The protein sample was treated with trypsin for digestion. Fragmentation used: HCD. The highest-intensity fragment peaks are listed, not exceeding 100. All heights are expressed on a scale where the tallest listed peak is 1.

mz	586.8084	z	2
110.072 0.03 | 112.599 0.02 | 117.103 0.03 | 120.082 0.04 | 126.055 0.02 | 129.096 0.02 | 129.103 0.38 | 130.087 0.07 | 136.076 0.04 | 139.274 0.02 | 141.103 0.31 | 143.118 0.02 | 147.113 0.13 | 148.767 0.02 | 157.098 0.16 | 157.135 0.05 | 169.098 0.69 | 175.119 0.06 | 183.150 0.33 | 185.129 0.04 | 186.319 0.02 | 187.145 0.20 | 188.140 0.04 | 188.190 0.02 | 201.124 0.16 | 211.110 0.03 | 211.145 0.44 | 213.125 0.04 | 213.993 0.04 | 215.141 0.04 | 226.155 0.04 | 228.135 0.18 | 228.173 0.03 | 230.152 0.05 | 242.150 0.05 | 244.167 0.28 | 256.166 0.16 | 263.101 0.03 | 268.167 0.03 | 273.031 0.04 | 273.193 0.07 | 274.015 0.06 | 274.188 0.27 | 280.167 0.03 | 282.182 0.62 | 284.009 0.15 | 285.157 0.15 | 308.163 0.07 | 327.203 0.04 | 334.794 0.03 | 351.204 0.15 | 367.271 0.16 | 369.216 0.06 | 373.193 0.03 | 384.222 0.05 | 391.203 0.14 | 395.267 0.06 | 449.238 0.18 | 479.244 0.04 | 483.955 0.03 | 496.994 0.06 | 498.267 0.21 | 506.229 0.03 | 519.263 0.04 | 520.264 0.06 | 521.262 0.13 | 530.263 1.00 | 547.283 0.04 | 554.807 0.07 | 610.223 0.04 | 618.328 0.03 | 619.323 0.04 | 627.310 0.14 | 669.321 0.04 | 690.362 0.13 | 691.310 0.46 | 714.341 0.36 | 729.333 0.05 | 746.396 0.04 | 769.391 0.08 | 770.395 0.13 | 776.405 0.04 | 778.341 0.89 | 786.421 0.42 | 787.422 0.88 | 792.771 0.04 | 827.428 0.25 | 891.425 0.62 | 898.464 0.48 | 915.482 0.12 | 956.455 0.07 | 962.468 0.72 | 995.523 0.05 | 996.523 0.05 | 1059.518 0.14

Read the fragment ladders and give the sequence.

A neutral mass of 1171.602 Da follows from the precursor at m/z 586.8084 with charge 2+.

y ladder as read from the C-terminus, with water plus a proton (19.018) as the base:
y1 147.113: +128.095 = K
y2 244.167: +97.054 = P
y3 391.203: +147.036 = M(+15.99)
y4 506.229: +115.026 = D
y6 691.310: +185.081 = a mass that would fit A + N, or G + Q
y7 778.341: +87.031 = S
y8 891.425: +113.084 = L/I
y9 962.468: +71.043 = A
y10 1059.518: +97.050 = P
From the final y ion to the whole peptide (MH+): 113.09 = L/I

b series from the N-terminal end, starting value H+ (1.007):
b2 211.145: +210.138 = a mass that would fit L/I + P
b3 282.182: +71.037 = A
b4 395.267: +113.085 = L/I

Sequence with mass gaps: LPALS{185.081}DM[Oxidation]PK. Any L could be I.

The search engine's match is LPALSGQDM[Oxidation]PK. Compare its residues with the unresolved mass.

Gap 185.081 -> GQ (185.080)
Calculated mass 1171.591 Da; observed 1171.602 Da.

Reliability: 99%
Peak assignments:
m/z 129.103: y1-H2O
m/z 130.087: y1-NH3
m/z 141.103: internal PA-CO
m/z 147.113: y1
m/z 157.135: internal AL-CO
m/z 169.098: internal PA
m/z 183.150: a2
m/z 185.129: internal AL
m/z 201.124: internal LS
m/z 211.145: b2
m/z 226.155: y2-H2O
m/z 244.167: y2
m/z 282.182: b3
m/z 327.203: y3-CH4SO
m/z 367.271: a4
m/z 369.216: internal PALS
m/z 373.193: y3-H2O
m/z 391.203: y3
m/z 395.267: b4
m/z 498.267: y10-CH4SO^2
m/z 506.229: y4
m/z 521.262: y10-H2O^2
m/z 530.263: y10^2
m/z 554.807: precursor-CH4SO^2
m/z 627.310: y6-CH4SO
m/z 691.310: y6
m/z 714.341: y7-CH4SO
m/z 778.341: y7
m/z 827.428: y8-CH4SO
m/z 891.425: y8
m/z 898.464: y9-CH4SO
m/z 962.468: y9
m/z 995.523: y10-CH4SO
m/z 996.523: y10-CH4SO 13C
m/z 1059.518: y10